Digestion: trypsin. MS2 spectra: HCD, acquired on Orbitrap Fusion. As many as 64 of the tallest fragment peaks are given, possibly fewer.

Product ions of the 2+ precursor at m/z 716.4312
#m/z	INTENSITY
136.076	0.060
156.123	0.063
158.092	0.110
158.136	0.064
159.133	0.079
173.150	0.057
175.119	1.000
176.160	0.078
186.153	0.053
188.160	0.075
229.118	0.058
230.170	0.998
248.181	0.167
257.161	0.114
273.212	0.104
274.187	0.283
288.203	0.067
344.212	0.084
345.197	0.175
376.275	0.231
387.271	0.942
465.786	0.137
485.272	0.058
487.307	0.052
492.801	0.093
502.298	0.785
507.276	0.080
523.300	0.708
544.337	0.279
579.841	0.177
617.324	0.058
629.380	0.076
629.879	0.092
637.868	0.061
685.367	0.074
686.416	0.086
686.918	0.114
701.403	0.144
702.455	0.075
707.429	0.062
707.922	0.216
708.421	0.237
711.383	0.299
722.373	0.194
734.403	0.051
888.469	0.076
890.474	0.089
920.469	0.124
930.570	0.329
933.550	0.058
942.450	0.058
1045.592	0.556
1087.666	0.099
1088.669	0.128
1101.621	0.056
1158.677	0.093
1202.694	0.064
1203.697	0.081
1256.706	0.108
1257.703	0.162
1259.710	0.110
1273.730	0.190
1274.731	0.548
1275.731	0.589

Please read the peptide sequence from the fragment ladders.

Since the precursor at m/z 716.4312 has charge 2+, its neutral mass is 1430.848 Da.

y series, reading in from the C-terminus, initial value water plus a proton (19.018):
y1 175.119: +156.101 = R
y2 274.187: +99.068 = V
y3 387.271: +113.084 = L/I
y4 502.298: +115.027 = D
y5 617.324: +115.026 = D
y7 1087.666: +470.342 = possibly K(+229.16) + L/I (order not shown)
Mass difference, last y ion to MH+: 344.19 = D with the terminal +229.16

Starting from a proton (1.007), the b series reads from the N-terminus:
b1 345.197: +344.190 = D with the terminal +229.16
b2 702.455: +357.258 = K(+229.16)
b4 930.570: +228.115 = possibly D + L/I, or E + V (order not shown)
b5 1045.592: +115.022 = D
b6 1158.677: +113.085 = L/I
(MH+ - H2O) less the final b ion: 255.17 = possibly R + V (order not shown)

The complement of y 617.324 lies 113.08 from b 702.455: L/I

The sequence assigned to this spectrum is (tmt)-DK(tmt)LDDIVR, and its computed mass is 1430.850 Da. The mass differences alone cannot distinguish L from I.

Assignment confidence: near certain, 99%
Ions assigned:
y1 175.119
y2 274.187
y3 387.271
y4 502.298
y5 617.324
y7 1087.666
y7^2 544.337
b1 345.197
b2 702.455
b4 930.570
b4^2 465.786
b5 1045.592
b5^2 523.300
b6 1158.677
b6^2 579.841
b7^2 629.380
y1-NH3 158.092
y2-NH3 257.161
y4-NH3 485.272
precursor-H2O^2 707.429
precursor-NH3^2 707.922
internal LD 229.118
internal K(tmt)LDD 701.403
intact tag 230.170
b7^2 isotope 629.879
precursor-NH3^2 isotope 708.421
y7 isotope 1088.669